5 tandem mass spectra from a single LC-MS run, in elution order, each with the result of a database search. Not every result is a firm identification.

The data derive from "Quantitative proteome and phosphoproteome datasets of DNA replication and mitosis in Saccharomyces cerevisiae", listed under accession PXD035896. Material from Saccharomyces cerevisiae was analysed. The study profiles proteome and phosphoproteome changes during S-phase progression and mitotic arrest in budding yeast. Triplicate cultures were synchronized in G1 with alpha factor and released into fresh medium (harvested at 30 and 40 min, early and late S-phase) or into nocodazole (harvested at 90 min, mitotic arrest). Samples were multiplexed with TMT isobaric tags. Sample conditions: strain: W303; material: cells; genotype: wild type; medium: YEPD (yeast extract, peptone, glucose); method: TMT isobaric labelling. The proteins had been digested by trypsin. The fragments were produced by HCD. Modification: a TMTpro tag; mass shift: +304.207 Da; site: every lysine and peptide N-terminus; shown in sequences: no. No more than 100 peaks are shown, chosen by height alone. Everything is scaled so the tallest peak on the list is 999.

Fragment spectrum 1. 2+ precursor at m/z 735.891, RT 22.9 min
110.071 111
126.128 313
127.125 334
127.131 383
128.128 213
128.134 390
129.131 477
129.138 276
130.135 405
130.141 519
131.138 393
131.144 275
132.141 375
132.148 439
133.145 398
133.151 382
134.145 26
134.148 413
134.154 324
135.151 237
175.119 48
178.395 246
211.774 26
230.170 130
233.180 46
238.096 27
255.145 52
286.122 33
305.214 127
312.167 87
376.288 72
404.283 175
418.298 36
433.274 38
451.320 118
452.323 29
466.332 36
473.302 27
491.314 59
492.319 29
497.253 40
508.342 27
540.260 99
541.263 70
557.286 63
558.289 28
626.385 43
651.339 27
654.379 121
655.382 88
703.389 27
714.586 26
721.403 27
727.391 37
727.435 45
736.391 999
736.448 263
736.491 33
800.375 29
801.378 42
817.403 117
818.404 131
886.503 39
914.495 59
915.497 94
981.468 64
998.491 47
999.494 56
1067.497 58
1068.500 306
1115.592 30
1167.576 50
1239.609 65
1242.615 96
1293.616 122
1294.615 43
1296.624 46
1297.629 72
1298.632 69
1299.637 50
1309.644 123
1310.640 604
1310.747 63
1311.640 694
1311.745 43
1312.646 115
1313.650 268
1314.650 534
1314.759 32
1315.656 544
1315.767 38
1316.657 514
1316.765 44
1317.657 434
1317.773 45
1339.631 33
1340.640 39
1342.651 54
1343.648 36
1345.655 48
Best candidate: VSYPYPMGPR
How sure: 99%
Molecular formula: C62[13C]7H104N14[15N]2O17S; Theoretical neutral mass: 1469.7662 Da; Cleavages seen: 5 of 9; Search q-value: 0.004; Protein match: Down-regulator of invasive growth 1 (DIG1, Q03063); Taxon: Saccharomyces cerevisiae; Cleavage: one end was not made by the enzyme; Residues the ladder does not order: P4-Y5, P6-P9
Assignments: 175.119 -> y1, 557.286 -> y5, 817.403 -> y7, 1067.497 -> y9, 404.283 -> b1, 491.314 -> b2, 654.379 -> b3, 914.495 -> b5, 255.145 -> y2-NH3, 312.167 -> y3-NH3, 540.260 -> y5-NH3, 800.375 -> y7-NH3, 473.302 -> b2-H2O, 376.288 -> a1, 626.385 -> a3, 886.503 -> a5, 305.214 -> whole tag, 126.128 -> reporter, 127.125 -> reporter, 127.131 -> reporter, 128.128 -> reporter, 128.134 -> reporter, 129.131 -> reporter, 129.138 -> reporter, 130.135 -> reporter, 130.141 -> reporter, 131.138 -> reporter, 131.144 -> reporter, 132.141 -> reporter, 132.148 -> reporter, 133.145 -> reporter, 133.151 -> reporter, 134.145 -> reporter, 134.148 -> reporter, 134.154 -> reporter, 135.151 -> reporter, 492.319 -> b2 M+1, 541.263 -> y5-NH3 M+1, 558.289 -> y5 M+1, 655.382 -> b3 M+1

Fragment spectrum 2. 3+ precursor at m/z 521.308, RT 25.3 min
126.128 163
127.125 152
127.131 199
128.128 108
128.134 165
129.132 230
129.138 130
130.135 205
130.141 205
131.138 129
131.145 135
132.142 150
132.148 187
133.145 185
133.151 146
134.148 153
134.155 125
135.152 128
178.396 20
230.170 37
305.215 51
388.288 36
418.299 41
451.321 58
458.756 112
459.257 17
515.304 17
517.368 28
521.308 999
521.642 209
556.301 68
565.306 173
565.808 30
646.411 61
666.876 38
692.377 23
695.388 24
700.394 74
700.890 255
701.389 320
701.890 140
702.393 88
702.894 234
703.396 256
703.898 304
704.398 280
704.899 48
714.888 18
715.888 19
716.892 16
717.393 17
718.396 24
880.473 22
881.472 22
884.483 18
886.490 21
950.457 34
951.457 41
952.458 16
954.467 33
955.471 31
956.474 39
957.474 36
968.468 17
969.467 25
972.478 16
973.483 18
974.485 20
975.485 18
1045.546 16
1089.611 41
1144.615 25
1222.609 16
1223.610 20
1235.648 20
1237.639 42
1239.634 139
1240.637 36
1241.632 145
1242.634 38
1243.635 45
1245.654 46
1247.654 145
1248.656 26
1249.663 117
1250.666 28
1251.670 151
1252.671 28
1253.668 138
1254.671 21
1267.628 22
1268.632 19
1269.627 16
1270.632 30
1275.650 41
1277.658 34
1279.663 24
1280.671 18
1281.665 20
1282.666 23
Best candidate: unidentified

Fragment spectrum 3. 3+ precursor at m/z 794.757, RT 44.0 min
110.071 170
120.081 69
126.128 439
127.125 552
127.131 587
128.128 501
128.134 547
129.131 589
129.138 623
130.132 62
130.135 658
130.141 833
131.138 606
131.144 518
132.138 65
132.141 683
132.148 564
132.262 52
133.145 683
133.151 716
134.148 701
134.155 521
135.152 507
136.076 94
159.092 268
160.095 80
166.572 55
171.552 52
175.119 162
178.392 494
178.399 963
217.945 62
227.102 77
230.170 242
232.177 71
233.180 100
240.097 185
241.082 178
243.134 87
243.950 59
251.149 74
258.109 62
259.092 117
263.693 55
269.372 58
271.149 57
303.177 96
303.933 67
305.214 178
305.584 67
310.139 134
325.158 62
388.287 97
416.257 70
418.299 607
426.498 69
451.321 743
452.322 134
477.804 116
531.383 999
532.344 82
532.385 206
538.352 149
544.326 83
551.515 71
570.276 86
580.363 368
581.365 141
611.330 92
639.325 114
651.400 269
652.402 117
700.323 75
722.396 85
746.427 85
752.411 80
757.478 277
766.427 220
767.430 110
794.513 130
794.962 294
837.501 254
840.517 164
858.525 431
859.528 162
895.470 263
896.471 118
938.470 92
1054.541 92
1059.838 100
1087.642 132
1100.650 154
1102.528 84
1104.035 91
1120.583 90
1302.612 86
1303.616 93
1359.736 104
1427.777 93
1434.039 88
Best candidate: IIPETLEEEQEDAEK at M+1
How sure: 98%
Molecular formula: C91[13C]14H171N19[15N]4O38; Theoretical neutral mass: 2380.2506 Da; Cleavages seen: 10 of 14; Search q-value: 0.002; Protein match: Uncharacterized protein YLR257W (YLR257W, Q06146); Taxon: Saccharomyces cerevisiae; Residues the ladder does not order: P3-E4, L6-E7, E8-Q10
Assignments: 451.321 -> y1, 580.363 -> y2, 651.400 -> y3, 766.427 -> y4, 895.470 -> y5, 418.299 -> b1, 531.383 -> b2, 757.478 -> b4, 858.525 -> b5, 1100.650 -> b7, 840.517 -> b5-H2O, 570.276 -> int. PETLE, 305.214 -> whole tag, 126.128 -> reporter, 127.125 -> reporter, 127.131 -> reporter, 128.128 -> reporter, 128.134 -> reporter, 129.131 -> reporter, 129.138 -> reporter, 130.132 -> reporter, 130.135 -> reporter, 130.141 -> reporter, 131.138 -> reporter, 131.144 -> reporter, 132.138 -> reporter, 132.141 -> reporter, 132.148 -> reporter, 133.145 -> reporter, 133.151 -> reporter, 134.148 -> reporter, 134.155 -> reporter, 135.152 -> reporter, 452.322 -> y1 M+1, 532.385 -> b2 M+1, 581.365 -> y2 M+1, 652.402 -> y3 M+1, 767.430 -> y4 M+1, 859.528 -> b5 M+1, 896.471 -> y5 M+1

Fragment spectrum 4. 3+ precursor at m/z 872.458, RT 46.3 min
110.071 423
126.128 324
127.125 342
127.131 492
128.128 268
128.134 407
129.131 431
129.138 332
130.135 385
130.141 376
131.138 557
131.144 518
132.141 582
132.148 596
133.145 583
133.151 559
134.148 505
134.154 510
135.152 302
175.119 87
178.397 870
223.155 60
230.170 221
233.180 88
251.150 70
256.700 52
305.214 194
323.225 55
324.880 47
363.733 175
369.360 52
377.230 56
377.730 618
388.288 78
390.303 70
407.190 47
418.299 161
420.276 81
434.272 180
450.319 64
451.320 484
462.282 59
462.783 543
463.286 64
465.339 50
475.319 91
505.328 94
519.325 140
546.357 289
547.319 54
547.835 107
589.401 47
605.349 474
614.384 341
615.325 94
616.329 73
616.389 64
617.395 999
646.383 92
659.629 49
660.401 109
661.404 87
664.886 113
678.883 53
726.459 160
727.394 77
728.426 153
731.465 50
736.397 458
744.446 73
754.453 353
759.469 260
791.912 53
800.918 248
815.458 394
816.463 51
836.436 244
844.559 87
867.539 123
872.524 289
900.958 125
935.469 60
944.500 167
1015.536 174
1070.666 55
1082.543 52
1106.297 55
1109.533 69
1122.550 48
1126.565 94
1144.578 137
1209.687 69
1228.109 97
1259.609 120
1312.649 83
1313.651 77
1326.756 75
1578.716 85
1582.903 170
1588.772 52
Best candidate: LGAAHLGLGDFDEAESNYK
How sure: 75%
Assignments: 451.320 -> y1, 614.384 -> y2, 728.426 -> y3, 815.458 -> y4, 944.500 -> y5, 1015.536 -> y6, 1144.578 -> y7, 1259.609 -> y8, 1578.716 -> y11, 418.299 -> b1, 475.319 -> b2, 546.357 -> b3, 617.395 -> b4, 754.453 -> b5, 377.730 -> b5^2+, 867.539 -> b6, 434.272 -> b6^2+, 462.783 -> b7^2+, 519.325 -> b8^2+, 547.835 -> b9^2+, 1209.687 -> b10, 605.349 -> b10^2+, 678.883 -> b11^2+, 736.397 -> b12^2+, 800.918 -> b13^2+, 836.436 -> b14^2+, 900.958 -> b15^2+, 1126.565 -> y7-H2O, 727.394 -> b12-H2O^2+, 791.912 -> b13-H2O^2+, 935.469 -> b16-H2O^2+, 390.303 -> a1, 589.401 -> a4, 726.459 -> a5, 223.155 -> int. HL-CO, 251.150 -> int. HL, 110.071 -> imm(H), 305.214 -> whole tag, 126.128 -> reporter, 127.125 -> reporter, 127.131 -> reporter, 128.128 -> reporter, 128.134 -> reporter, 129.131 -> reporter, 129.138 -> reporter, 130.135 -> reporter, 130.141 -> reporter, 131.138 -> reporter, 131.144 -> reporter, 132.141 -> reporter, 132.148 -> reporter, 133.145 -> reporter, 133.151 -> reporter, 134.148 -> reporter, 134.154 -> reporter, 135.152 -> reporter, 463.286 -> b7^2+ M+1, 816.463 -> y4 M+1

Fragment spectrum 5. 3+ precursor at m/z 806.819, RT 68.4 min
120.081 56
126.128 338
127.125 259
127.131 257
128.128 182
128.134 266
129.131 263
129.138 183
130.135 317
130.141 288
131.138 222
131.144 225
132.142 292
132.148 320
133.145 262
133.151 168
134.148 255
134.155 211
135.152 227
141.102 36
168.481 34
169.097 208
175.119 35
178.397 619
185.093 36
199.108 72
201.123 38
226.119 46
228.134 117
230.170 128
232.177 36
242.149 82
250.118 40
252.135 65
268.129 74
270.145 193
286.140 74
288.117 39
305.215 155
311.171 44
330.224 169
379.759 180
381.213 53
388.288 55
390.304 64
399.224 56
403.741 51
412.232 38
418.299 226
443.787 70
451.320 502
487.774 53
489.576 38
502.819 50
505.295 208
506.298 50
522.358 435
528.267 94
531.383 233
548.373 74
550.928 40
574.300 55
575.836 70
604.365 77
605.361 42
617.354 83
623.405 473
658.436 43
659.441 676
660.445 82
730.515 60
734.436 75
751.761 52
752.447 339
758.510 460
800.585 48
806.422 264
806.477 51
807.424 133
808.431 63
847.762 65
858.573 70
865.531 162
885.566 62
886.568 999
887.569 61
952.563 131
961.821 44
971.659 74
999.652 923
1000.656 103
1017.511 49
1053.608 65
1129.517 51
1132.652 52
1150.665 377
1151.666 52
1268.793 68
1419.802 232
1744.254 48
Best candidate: LLQVQIPATPTSLETAK
How sure: 99%
Molecular formula: C97[13C]14H190N22[15N]4O32; Theoretical neutral mass: 2417.4391 Da; Cleavages seen: 14 of 16; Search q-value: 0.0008; Protein match: Phospho-2-dehydro-3-deoxyheptonate aldolase, tyrosine-inhibited (ARO4, P32449); Taxon: Saccharomyces cerevisiae; Cleavage: one end was not made by the enzyme; Residues the ladder does not order: P7-T9
Assignments: 451.320 -> y1, 522.358 -> y2, 623.405 -> y3, 752.447 -> y4, 865.531 -> y5, 952.563 -> y6, 1053.608 -> y7, 1150.665 -> y8, 575.836 -> y8^2+, 1419.802 -> y11, 418.299 -> b1, 531.383 -> b2, 659.441 -> b3, 758.510 -> b4, 886.568 -> b5, 999.652 -> b6, 1268.793 -> b9, 734.436 -> y4-H2O, 1132.652 -> y8-H2O, 617.354 -> y9-H2O^2+, 390.304 -> a1, 730.515 -> a4, 858.573 -> a5, 971.659 -> a6, 141.102 -> int. PA-CO, 169.097 -> int. PA, 199.108 -> int. TP, 201.123 -> int. SL, 228.134 -> int. QV, 242.149 -> int. LQ, 252.135 -> int. PAT-H2O, 268.129 -> int. PTS-H2O, 270.145 -> int. PAT, 286.140 -> int. PTS, 399.224 -> int. PTSL, 528.267 -> int. PTSLE, 305.215 -> whole tag, 126.128 -> reporter, 127.125 -> reporter, 127.131 -> reporter, 128.128 -> reporter, 128.134 -> reporter, 129.131 -> reporter, 129.138 -> reporter, 130.135 -> reporter, 130.141 -> reporter, 131.138 -> reporter, 131.144 -> reporter, 132.142 -> reporter, 132.148 -> reporter, 133.145 -> reporter, 133.151 -> reporter, 134.148 -> reporter, 134.155 -> reporter, 135.152 -> reporter, 660.445 -> b3 M+1, 887.569 -> b5 M+1, 1000.656 -> b6 M+1, 1151.666 -> y8 M+1